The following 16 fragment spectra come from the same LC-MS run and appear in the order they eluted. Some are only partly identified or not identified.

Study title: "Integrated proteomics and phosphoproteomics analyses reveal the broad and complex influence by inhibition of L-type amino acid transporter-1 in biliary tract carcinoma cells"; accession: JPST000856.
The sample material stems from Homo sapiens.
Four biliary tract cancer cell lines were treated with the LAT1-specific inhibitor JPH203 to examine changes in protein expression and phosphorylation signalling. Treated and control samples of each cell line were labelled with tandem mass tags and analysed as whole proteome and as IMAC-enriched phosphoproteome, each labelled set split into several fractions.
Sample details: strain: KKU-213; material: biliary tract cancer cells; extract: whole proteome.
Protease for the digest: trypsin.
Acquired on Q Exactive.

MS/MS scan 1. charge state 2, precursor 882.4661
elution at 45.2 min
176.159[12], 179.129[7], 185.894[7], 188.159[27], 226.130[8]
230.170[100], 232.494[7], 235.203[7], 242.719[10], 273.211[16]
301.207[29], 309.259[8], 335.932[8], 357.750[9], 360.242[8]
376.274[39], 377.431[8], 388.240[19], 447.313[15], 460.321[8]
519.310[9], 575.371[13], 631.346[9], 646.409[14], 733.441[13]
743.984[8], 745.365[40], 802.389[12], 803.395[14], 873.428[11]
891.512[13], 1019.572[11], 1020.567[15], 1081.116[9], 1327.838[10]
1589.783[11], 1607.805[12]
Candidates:
1. (+229.16)-ASGGQDGAASSAGAAK(+229.16) (prob. 0.99)
Precursor error: -2.2 ppm | Protein match: Nucleolar pre-ribosomal-associated protein 1 (URB1, O60287) | Species: Homo sapiens | Precursor neutral mass: 1762.918 Da
Peak identities: intact tag at 230.17; a1 at 273.21; b1 at 301.21; a2 at 360.24; y1 at 376.27; b2 at 388.24; y2 at 447.31; y4 at 575.37; y5 at 646.41; y6 at 733.44; b6 at 745.37; b7 at 802.39; b8 at 873.43; y8 at 891.51; y10 at 1019.57

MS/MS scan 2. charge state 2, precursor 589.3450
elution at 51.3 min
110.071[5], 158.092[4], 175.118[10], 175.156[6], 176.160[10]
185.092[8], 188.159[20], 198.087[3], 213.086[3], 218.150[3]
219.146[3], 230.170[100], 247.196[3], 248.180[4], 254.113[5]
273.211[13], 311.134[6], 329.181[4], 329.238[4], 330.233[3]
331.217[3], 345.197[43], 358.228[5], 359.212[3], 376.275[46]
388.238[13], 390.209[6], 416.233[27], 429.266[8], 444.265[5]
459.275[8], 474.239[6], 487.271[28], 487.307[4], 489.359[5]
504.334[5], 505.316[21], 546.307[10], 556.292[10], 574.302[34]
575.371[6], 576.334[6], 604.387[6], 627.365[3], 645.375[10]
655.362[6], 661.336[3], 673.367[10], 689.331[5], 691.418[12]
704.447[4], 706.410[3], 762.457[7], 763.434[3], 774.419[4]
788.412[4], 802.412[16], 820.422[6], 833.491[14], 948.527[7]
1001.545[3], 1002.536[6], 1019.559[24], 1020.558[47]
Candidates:
1. (+229.16)-DAASVEK(+229.16) (prob. 0.99)
Precursor error: -0.1 ppm | Protein match: Heterogeneous nuclear ribonucleoprotein A/B (HNRNPAB, Q99729) | Species: Homo sapiens | Precursor neutral mass: 1176.675 Da
Peak identities: intact tag at 230.17; int(AASV) at 329.18; b1 at 345.20; y1 at 376.28; a2 at 388.24; b2 at 416.23; a3 at 459.28; b3 at 487.27; y2-H2O at 487.31; y2 at 505.32; a4 at 546.31; b4-H2O at 556.29; b4 at 574.30; y3 at 604.39; a5 at 645.38; b5-H2O at 655.36; b5 at 673.37; y4 at 691.42; y5 at 762.46; a6 at 774.42; b6 at 802.41; y6 at 833.49

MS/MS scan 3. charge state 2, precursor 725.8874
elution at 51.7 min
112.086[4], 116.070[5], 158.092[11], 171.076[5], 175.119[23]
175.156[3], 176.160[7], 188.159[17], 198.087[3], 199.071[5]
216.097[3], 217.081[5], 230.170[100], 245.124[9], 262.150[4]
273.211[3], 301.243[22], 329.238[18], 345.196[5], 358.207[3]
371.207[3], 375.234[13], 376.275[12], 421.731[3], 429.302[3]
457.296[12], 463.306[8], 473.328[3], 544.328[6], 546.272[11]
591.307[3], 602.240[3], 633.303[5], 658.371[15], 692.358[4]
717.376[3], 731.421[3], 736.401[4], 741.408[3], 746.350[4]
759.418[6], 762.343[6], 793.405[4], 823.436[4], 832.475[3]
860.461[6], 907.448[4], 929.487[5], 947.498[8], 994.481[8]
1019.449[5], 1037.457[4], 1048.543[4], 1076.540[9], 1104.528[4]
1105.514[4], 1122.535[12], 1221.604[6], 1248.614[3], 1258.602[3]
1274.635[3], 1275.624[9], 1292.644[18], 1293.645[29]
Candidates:
1. (+229.16)-VQSNTTSELSR (prob. 0.99)
Precursor error: -1.6 ppm | Protein match: Isoform 3 of E3 ubiquitin-protein ligase TRIP12 (TRIP12, Q14669-3) | Species: Homo sapiens | Precursor neutral mass: 1449.760 Da
Peak identities: immonium R-NH3 at 112.09; y1-NH3 at 158.09; y1 at 175.12; int(QS-H2O) at 198.09; int(SE-H2O) at 199.07; int(QS) at 216.10; int(SE) at 217.08; intact tag at 230.17; y2-NH3 at 245.12; y2 at 262.15; a1 at 301.24; b1 at 329.24; y3-NH3 at 358.21; y3 at 375.23; a2 at 429.30; b2 at 457.30; b3 at 544.33; y5 at 591.31; b4 at 658.37; y6 at 692.36; prec-NH3++ at 717.38; a5 at 731.42; b5-H2O at 741.41; b5 at 759.42; y7 at 793.41; a6 at 832.48; b6 at 860.46; y8 at 907.45; b7-H2O at 929.49; b7 at 947.50; y9 at 994.48; a8 at 1048.54; b8 at 1076.54; y10-H2O at 1104.53; y10-NH3 at 1105.51; y10 at 1122.54

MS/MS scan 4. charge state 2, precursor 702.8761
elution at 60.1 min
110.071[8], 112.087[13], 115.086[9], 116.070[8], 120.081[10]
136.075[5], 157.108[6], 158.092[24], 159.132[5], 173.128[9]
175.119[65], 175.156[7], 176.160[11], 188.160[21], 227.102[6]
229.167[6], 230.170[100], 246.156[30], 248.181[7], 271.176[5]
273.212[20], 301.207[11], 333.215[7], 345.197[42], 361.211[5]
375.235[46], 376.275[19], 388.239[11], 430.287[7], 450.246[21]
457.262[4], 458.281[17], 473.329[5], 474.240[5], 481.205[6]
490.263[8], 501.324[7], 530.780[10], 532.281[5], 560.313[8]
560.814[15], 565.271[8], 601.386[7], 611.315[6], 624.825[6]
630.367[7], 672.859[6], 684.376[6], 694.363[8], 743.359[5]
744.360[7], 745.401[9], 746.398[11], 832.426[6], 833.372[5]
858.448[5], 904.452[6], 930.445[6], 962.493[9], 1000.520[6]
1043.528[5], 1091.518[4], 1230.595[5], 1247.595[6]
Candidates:
1. (+229.16)-DLPERDQFR (prob. 0.99)
Precursor error: +1.2 ppm | Protein match: U3 small nucleolar ribonucleoprotein protein IMP3 (IMP3, Q9NV31) | Species: Homo sapiens | Precursor neutral mass: 1403.738 Da
Peak identities: immonium R-NH3 at 112.09; immonium F at 120.08; y1-H2O at 157.11; y1-NH3 at 158.09; y1 at 175.12; intact tag at 230.17; b1 at 345.20; a2 at 430.29; y3 at 450.25; b2 at 458.28; y7++ at 474.24; y8++ at 530.78; y4 at 565.27; b4 at 684.38; prec-NH3++ at 694.36; y7-NH3 at 930.45; y8-NH3 at 1043.53

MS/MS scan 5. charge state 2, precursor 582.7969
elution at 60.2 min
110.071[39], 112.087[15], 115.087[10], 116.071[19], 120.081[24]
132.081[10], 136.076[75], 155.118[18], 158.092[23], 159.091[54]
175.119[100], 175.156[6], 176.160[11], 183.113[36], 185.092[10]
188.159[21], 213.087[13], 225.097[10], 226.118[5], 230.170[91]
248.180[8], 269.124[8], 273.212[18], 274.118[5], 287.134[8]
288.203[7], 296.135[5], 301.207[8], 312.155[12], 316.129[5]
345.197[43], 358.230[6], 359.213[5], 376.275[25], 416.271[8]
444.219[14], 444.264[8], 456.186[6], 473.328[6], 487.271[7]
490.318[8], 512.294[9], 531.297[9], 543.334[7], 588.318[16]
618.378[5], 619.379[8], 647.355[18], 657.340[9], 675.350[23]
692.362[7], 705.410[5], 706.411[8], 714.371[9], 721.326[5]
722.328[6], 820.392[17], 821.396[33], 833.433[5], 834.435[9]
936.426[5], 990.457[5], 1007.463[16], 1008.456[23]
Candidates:
1. (+229.16)-DVSGSWER (prob. 0.99)
Precursor error: +1.6 ppm | Protein match: Reticulophagy regulator 3 (RETREG3, Q86VR2) | Species: Homo sapiens | Precursor neutral mass: 1163.579 Da
Peak identities: immonium R-NH3 at 112.09; y1-NH3 at 158.09; immonium W at 159.09; y1 at 175.12; intact tag at 230.17; y2-NH3 at 287.13; b1 at 345.20; a2 at 416.27; b2 at 444.26; b3 at 531.30; b4 at 588.32; a5 at 647.36; b5-H2O at 657.34; b5 at 675.35; y6 at 721.33; y7 at 820.39

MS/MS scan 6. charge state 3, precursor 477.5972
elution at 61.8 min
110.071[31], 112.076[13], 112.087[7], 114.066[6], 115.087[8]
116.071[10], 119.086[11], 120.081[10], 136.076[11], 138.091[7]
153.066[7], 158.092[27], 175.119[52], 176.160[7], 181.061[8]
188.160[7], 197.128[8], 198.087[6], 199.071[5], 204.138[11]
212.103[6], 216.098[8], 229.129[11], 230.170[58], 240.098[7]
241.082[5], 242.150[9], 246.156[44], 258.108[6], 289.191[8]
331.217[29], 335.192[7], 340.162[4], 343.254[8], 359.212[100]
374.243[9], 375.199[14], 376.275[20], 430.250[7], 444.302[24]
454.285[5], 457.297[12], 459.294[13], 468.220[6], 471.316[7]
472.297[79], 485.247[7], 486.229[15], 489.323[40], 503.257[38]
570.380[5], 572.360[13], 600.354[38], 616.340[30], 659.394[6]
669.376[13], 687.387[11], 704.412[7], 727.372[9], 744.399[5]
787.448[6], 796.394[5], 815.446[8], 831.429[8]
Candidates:
1. (+229.16)-ELQSQIQEAR (prob. 0.99)
Precursor error: -2.1 ppm | Protein match: Dolichol-phosphate mannosyltransferase subunit 3 (DPM3, Q9P2X0) | Species: Homo sapiens | Precursor neutral mass: 1429.770 Da
Peak identities: immonium R-NH3 at 112.09; y1-NH3 at 158.09; y1 at 175.12; int(QS-H2O) at 198.09; int(QS) at 216.10; y2-NH3 at 229.13; intact tag at 230.17; int(QE-H2O) at 240.10; int(LQ) at 242.15; y2 at 246.16; int(QE) at 258.11; a1 at 331.22; b1 at 359.21; y3 at 375.20; a2 at 444.30; b2-H2O at 454.29; b2 at 472.30; y4-H2O at 485.25; y4-NH3 at 486.23; y4 at 503.26; a3 at 572.36; b3 at 600.35; y5 at 616.34; a4 at 659.39; b4-H2O at 669.38; b4 at 687.39; y6-NH3 at 727.37; y6 at 744.40; a5 at 787.45; b5 at 815.45; y7 at 831.43

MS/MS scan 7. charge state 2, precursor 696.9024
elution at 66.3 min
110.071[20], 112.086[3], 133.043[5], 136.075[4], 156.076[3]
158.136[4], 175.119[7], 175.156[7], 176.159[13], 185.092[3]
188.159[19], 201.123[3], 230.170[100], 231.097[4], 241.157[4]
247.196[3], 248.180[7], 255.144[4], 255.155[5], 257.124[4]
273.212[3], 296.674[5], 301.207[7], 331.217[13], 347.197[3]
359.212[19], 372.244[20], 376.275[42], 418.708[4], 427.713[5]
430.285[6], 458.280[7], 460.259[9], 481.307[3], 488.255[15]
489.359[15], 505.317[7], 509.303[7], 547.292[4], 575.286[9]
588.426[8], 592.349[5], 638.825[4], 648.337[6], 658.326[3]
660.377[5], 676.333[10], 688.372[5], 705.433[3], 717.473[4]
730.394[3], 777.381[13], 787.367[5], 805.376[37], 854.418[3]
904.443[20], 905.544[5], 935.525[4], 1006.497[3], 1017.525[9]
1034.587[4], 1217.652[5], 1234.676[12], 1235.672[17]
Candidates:
1. (+229.16)-EESTEVLK(+229.16) (prob. 0.99)
Precursor error: -0.8 ppm | Protein match: Calpastatin (CAST, P20810) | Species: Homo sapiens | Precursor neutral mass: 1391.790 Da
Peak identities: intact tag at 230.17; a1 at 331.22; b1 at 359.21; y1 at 376.28; a2 at 460.26; b2 at 488.26; y2 at 489.36; a3 at 547.29; b3 at 575.29; y3 at 588.43; a4 at 648.34; b4-H2O at 658.33; b4 at 676.33; y4 at 717.47; a5 at 777.38; b5-H2O at 787.37; b5 at 805.38; b6 at 904.44; y6 at 905.54; b7 at 1017.53; y7 at 1034.59

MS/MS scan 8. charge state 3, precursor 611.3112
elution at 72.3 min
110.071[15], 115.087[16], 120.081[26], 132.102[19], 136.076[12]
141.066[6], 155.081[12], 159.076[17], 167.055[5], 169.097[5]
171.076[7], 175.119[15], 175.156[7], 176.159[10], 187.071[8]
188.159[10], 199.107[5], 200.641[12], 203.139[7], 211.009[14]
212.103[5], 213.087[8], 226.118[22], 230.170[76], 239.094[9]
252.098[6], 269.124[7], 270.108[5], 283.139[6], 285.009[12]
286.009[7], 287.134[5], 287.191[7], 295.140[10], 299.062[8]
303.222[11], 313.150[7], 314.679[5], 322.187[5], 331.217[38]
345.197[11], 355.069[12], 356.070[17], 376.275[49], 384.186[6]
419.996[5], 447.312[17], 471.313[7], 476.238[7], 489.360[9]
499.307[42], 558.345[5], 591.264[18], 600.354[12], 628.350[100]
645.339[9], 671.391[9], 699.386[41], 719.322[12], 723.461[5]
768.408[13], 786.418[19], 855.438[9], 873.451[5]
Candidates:
1. (+229.16)-TPAEASSTGQTGPQSAL (prob. 0.99)
Precursor error: -2.4 ppm | Protein match: Small ribosomal subunit protein mS40 (MRPS18B, Q9Y676) | Species: Homo sapiens | Precursor neutral mass: 1830.912 Da
Peak identities: y1 at 132.10; y2 at 203.14; intact tag at 230.17; int(TGQ-H2O) at 269.12; int(GPQ) at 283.14; int(TGQ) at 287.13; int(PQS-H2O) at 295.14; a1 at 303.22; int(PQS) at 313.15; b1 at 331.22; int(QTGP) at 384.19; a3 at 471.31; b3 at 499.31; a4 at 600.35; b4 at 628.35; a5 at 671.39; b5 at 699.39; b6-H2O at 768.41; b6 at 786.42; b7-H2O at 855.44; b7 at 873.45

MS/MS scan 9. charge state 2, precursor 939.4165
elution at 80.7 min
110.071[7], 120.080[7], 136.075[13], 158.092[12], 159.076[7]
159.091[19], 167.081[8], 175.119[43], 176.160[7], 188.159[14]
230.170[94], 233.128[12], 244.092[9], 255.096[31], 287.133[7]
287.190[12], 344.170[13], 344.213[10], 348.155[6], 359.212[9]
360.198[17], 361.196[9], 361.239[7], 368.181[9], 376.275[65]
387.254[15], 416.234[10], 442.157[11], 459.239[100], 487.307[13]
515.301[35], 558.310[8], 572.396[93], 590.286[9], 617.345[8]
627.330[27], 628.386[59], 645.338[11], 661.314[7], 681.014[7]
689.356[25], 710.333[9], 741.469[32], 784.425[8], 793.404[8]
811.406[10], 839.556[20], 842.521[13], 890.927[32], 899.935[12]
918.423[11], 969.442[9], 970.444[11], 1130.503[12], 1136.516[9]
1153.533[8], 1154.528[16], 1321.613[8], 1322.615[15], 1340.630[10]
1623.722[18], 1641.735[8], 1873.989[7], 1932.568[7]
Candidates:
1. (+229.16)-GGDVS(+79.97)PSPYSSSSWR (prob. 0.65)
2. (+229.16)-GGDVSPS(+79.97)PYSSSSWR (prob. 0.35)
Protein match: Cyclin-dependent kinase 13 (CDK13, Q14004) | Species: Homo sapiens | Precursor neutral mass: 1876.818 Da
Peak identities under the best match: immonium Y at 136.08; y1-NH3 at 158.09; immonium W at 159.09; y1 at 175.12; intact tag at 230.17; b1 at 287.19; y2-NH3 at 344.17; b2 at 344.21; int(SPY) at 348.16; y2 at 361.20; b3 at 459.24; b4 at 558.31; b5-H3PO4 at 627.33; y12-H3PO4++ at 661.31; b7-H3PO4 at 811.41; y8 at 969.44; y8 M+1 at 970.44; y10 at 1153.53; y12-H3PO4 at 1321.61
Probable second peptide in the scan: (+229.16)-EGVILTNESAASTGQPDNDVTEGQR, 3+, precursor 939.79. Ions: y3 at 360.20; b2 at 416.23; b3 at 515.30; y5 at 590.29; b4 at 628.39; y6 at 689.36; b5 at 741.47; b6 at 842.52; y8 at 918.42; y10 at 1130.50

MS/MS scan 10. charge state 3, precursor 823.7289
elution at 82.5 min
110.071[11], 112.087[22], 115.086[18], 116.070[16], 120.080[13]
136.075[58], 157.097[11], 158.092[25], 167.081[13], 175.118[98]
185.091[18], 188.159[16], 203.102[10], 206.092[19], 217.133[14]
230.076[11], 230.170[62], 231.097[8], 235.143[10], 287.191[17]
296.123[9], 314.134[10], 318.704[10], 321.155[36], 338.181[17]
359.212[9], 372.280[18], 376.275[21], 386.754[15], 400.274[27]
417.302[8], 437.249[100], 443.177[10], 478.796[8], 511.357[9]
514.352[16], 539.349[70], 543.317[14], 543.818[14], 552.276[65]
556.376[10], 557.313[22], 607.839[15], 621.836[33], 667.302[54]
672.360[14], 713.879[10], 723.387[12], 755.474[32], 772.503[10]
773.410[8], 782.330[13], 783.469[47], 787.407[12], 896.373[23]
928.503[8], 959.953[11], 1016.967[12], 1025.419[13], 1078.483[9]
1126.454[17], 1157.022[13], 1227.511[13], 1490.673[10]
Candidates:
1. (+229.16)-GIRPFPSEETTENDDDVYR (prob. 0.99)
Precursor error: -0.4 ppm | Protein match: Guanine nucleotide exchange factor VAV2 (VAV2, P52735) | Species: Homo sapiens | Precursor neutral mass: 2468.165 Da
Peak identities: immonium R-NH3 at 112.09; immonium F at 120.08; immonium Y at 136.08; int(PS-CO) at 157.10; y1-NH3 at 158.09; int(PS-H2O) at 167.08; y1 at 175.12; int(PS) at 185.09; int(TT) at 203.10; int(ND) at 230.08; intact tag at 230.17; int(ET) at 231.10; b1 at 287.19; int(PSE-H2O) at 296.12; int(PSE) at 314.13; b4-NH3++ at 318.70; y2-NH3 at 321.16; y2 at 338.18; a2 at 372.28; b2 at 400.27; y3 at 437.25; int(PSEE) at 443.18; b3-NH3 at 539.35; y4 at 552.28; b3 at 556.38; b8++ at 557.31; b9++ at 621.84; y5 at 667.30; b10++ at 672.36; b11-H2O++ at 713.88; y6 at 782.33; b5-NH3 at 783.47; b12++ at 787.41; y7 at 896.37; b16++ at 1016.97; y8 at 1025.42; y9 at 1126.45; y10 at 1227.51

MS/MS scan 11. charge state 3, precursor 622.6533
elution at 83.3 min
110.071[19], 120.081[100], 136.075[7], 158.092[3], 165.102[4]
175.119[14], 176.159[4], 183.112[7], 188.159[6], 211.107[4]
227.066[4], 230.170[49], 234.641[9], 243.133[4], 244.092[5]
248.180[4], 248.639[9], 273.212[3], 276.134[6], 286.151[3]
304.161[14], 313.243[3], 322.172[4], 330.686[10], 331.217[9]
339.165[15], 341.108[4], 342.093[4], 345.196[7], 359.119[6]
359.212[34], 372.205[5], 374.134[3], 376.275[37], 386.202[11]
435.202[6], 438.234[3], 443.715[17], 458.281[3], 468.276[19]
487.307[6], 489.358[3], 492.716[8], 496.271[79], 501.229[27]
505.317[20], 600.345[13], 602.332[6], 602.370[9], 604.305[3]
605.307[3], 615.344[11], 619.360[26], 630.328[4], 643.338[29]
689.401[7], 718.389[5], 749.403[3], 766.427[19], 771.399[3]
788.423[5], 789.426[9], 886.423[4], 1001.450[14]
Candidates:
1. (+229.16)-EHFQDDVFNEK(+229.16) (prob. 0.99)
Precursor error: +1.0 ppm | Protein match: Nicotinamide phosphoribosyltransferase (NAMPT, P43490) | Species: Homo sapiens | Precursor neutral mass: 1864.938 Da
Peak identities: immonium H at 110.07; immonium F at 120.08; intact tag at 230.17; int(QD) at 244.09; b2++ at 248.64; int(FQ) at 276.13; b3++ at 322.17; a1 at 331.22; int(QDD) at 359.12; b1 at 359.21; y1 at 376.28; b4++ at 386.20; b5-NH3++ at 435.20; b5++ at 443.72; a2 at 468.28; y2-H2O at 487.31; b6-NH3++ at 492.72; b2 at 496.27; b6++ at 501.23; y2 at 505.32; y3-NH3 at 602.33; a3 at 615.34; y3 at 619.36; b3 at 643.34; y4-NH3 at 749.40; y4 at 766.43; b4 at 771.40; b5 at 886.42; b6 at 1001.45

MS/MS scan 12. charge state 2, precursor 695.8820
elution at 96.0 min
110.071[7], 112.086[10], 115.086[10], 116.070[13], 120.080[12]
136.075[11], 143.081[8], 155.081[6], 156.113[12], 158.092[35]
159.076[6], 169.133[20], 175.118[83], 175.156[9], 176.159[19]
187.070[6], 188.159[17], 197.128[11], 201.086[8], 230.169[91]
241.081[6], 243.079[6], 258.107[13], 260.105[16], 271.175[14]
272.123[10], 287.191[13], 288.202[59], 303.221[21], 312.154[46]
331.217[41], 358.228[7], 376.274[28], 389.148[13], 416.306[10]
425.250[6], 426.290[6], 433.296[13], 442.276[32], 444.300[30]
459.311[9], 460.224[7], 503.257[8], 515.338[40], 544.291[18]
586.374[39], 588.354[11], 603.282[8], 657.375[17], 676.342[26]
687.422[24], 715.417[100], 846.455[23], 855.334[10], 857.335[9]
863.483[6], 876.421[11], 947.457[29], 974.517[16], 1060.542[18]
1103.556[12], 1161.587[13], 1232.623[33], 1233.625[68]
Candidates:
1. (+229.16)-TLAAEMQELR (prob. 0.99)
Precursor error: +0.4 ppm | Protein match: Cell cycle and apoptosis regulator protein 2 (CCAR2, Q8N163) | Species: Homo sapiens | Precursor neutral mass: 1389.749 Da
Peak identities: immonium R-NH3 at 112.09; int(AA-CO) at 115.09; int(AA) at 143.08; y1-NH3 at 158.09; y1 at 175.12; int(AE) at 201.09; intact tag at 230.17; int(QE) at 258.11; int(MQ) at 260.11; y2-NH3 at 271.18; int(AAE) at 272.12; y2 at 288.20; a1 at 303.22; b1 at 331.22; int(EMQ) at 389.15; a2 at 416.31; b2-H2O at 426.29; b2 at 444.30; b3 at 515.34; b4 at 586.37; y5 at 676.34; a5 at 687.42; b5 at 715.42; b6 at 846.46; y7 at 876.42; y8 at 947.46; b7 at 974.52; y9 at 1060.54; b8 at 1103.56

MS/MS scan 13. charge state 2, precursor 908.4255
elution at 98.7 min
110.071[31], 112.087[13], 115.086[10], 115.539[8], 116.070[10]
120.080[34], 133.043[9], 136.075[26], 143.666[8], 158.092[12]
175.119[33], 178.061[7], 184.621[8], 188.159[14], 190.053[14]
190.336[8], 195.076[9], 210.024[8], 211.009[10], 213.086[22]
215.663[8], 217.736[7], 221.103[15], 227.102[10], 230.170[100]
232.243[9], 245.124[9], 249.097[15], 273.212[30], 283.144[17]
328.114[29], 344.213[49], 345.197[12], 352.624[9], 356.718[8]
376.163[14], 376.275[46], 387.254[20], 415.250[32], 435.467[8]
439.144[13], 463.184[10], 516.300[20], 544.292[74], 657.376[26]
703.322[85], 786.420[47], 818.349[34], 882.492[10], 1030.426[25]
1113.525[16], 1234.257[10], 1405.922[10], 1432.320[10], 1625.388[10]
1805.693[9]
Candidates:
1. (+229.16)-NAEIEPDDYFMSR (prob. 0.99)
Precursor error: +0.9 ppm | Protein match: Nuclease EXOG, mitochondrial (EXOG, Q9Y2C4) | Species: Homo sapiens | Precursor neutral mass: 1814.836 Da
Peak identities: immonium R-NH3 at 112.09; immonium F at 120.08; immonium Y at 136.08; y1-NH3 at 158.09; y1 at 175.12; int(PD) at 213.09; int(EP) at 227.10; intact tag at 230.17; y2-NH3 at 245.12; int(PDD) at 328.11; b1 at 344.21; y3-NH3 at 376.16; a2 at 387.25; b2 at 415.25; a3 at 516.30; b3 at 544.29; b4 at 657.38; y5 at 703.32; b5 at 786.42; y6 at 818.35; y8 at 1030.43; b8 at 1113.53

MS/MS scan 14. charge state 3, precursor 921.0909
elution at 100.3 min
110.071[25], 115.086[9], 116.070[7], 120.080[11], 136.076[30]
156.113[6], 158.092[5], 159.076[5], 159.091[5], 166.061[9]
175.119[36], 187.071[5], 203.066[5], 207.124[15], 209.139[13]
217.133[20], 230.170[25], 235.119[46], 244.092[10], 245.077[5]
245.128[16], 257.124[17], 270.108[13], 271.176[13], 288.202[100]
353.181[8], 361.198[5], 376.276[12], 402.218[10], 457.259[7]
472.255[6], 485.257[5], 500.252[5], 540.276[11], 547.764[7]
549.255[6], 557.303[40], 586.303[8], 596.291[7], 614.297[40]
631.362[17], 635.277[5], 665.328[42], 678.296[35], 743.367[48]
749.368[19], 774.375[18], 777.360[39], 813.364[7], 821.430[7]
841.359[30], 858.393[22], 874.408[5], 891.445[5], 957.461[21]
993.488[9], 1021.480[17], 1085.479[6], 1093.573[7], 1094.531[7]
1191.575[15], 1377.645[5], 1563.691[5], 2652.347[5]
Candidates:
1. (+229.16)-DGM(+15.99)EYPFIGEGEPHVDGEPGDLR (prob. 0.99)
Precursor error: -1.1 ppm | Protein match: DnaJ homolog subfamily B member 11 (DNAJB11, Q9UBS4) | Species: Homo sapiens | Precursor neutral mass: 2760.251 Da
Peak identities: immonium H at 110.07; immonium F at 120.08; immonium Y at 136.08; y1-NH3 at 158.09; int(GE-CO) at 159.08; y1 at 175.12; int(GE) at 187.07; int(PH-CO) at 207.12; int(PF-CO) at 217.13; intact tag at 230.17; int(PH) at 235.12; int(GEG) at 244.09; int(PF) at 245.13; int(PGD) at 270.11; y2-NH3 at 271.18; y2 at 288.20; b2 at 402.22; b3-CH4SO at 485.26; y5-NH3 at 540.28; y10++ at 547.76; b3 at 549.26; y5 at 557.30; y11++ at 596.29; b4-CH4SO at 614.30; int(PHVDGE) at 635.28; b4 at 678.30; y7 at 743.37; b5-CH4SO at 777.36; a5 at 813.36; b5 at 841.36; y8 at 858.39; b6-CH4SO at 874.41; y9 at 957.46; b7-CH4SO at 1021.48; b7 at 1085.48; y10 at 1094.53; y11 at 1191.58; y13 at 1377.65; y15 at 1563.69

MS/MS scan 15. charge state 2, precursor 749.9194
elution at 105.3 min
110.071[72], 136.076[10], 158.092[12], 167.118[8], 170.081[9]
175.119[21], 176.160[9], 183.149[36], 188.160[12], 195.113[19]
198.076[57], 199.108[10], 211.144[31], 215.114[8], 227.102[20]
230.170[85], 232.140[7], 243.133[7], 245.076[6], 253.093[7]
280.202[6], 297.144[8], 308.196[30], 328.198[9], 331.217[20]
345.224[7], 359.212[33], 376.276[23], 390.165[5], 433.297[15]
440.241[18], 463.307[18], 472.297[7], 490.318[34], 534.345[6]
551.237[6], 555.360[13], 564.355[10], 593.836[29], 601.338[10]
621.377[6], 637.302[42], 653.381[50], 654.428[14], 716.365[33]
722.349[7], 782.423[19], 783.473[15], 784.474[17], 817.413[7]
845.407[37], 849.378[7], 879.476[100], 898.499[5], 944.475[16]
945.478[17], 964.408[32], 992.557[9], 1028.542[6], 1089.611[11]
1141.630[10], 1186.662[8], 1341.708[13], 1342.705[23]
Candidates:
1. (+229.16)-ELEDEVPILGR (prob. 0.99)
Precursor error: +0.1 ppm | Protein match: Transport and Golgi organization protein 1 homolog (MIA3, Q5JRA6) | Species: Homo sapiens | Precursor neutral mass: 1497.824 Da
Peak identities: y1-NH3 at 158.09; y1 at 175.12; y2-NH3 at 215.11; intact tag at 230.17; y2 at 232.14; y3-NH3 at 328.20; a1 at 331.22; y3 at 345.22; b1 at 359.21; b2 at 472.30; y5 at 555.36; b3 at 601.34; y6 at 654.43; b4 at 716.37; y7 at 783.47; a5 at 817.41; b5 at 845.41; y8 at 898.50; b6 at 944.48; b6 M+1 at 945.48

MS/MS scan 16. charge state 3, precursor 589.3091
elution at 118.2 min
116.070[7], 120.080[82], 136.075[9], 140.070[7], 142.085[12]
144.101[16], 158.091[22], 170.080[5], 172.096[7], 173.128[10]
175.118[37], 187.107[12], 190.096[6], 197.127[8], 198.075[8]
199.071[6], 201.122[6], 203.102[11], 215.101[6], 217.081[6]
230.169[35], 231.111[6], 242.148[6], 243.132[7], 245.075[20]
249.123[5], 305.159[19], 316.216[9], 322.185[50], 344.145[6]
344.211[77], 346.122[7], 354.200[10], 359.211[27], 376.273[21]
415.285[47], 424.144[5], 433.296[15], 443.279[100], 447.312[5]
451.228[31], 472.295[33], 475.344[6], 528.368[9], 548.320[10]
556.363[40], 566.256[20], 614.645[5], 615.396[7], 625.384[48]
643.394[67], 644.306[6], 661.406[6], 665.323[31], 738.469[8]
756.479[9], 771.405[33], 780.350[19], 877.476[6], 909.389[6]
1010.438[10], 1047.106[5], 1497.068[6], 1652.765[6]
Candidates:
1. (+229.16)-NVISLTEDVDEFR (prob. 0.99)
Precursor error: -2.4 ppm | Protein match: Integrin beta-4 (ITGB4, P16144) | Species: Homo sapiens | Precursor neutral mass: 1764.905 Da
Peak identities: immonium F at 120.08; y1-NH3 at 158.09; int(IS-CO) at 173.13; y1 at 175.12; int(DV-CO) at 187.11; int(IS) at 201.12; int(DV) at 215.10; int(ED-CO) at 217.08; intact tag at 230.17; int(ED) at 245.08; y2-NH3 at 305.16; a1 at 316.22; y2 at 322.19; int(EDV) at 344.15; b1 at 344.21; int(TED) at 346.12; a2 at 415.29; b2 at 443.28; y3 at 451.23; a3 at 528.37; b3 at 556.36; y4 at 566.26; a4 at 615.40; b4-H2O at 625.38; b4 at 643.39; y5 at 665.32; b5-H2O at 738.47; b5 at 756.48; y6 at 780.35; y7 at 909.39; y8 at 1010.44